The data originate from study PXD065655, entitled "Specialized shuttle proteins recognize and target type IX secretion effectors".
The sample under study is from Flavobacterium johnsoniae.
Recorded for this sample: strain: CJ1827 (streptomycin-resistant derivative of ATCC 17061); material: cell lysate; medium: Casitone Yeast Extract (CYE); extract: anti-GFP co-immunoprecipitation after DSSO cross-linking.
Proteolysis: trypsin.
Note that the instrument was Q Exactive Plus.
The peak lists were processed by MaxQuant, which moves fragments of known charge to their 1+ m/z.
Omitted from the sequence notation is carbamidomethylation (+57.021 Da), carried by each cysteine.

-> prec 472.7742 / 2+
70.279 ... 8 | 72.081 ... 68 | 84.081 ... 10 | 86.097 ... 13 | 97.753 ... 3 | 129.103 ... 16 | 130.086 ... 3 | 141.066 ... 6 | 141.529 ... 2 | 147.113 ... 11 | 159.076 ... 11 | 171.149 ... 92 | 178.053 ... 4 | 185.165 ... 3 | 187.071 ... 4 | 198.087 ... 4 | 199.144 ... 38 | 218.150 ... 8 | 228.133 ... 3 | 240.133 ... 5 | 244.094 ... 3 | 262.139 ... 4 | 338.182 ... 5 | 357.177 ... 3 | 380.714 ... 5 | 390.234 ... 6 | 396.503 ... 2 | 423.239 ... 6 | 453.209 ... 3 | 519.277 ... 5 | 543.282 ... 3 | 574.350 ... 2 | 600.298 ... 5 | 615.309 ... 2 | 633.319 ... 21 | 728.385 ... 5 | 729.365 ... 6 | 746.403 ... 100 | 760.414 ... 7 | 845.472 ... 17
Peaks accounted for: 72.081 -> imm. V, 84.081 -> imm. K-NH3, 86.097 -> imm. L/I, 129.103 -> y1-H2O, 130.086 -> y1-NH3, 147.113 -> y1, 171.149 -> a2, 199.144 -> b2, 228.133 -> internal LN, 244.094 -> internal NE, 262.139 -> y2, 357.177 -> internal LNE, 390.234 -> y3, 423.239 -> y7++, 519.277 -> y4, 615.309 -> y5-H2O, 633.319 -> y5, 746.403 -> y6, 845.472 -> y7
Putative IDs:
  VVLNEKDK	99%
PTMs: none | Monoisotopic mass: 943.5338 Da | Cleavages seen: 7 of 7 | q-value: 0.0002 | Observed mass: 943.534 Da | Stretches of unproven order: none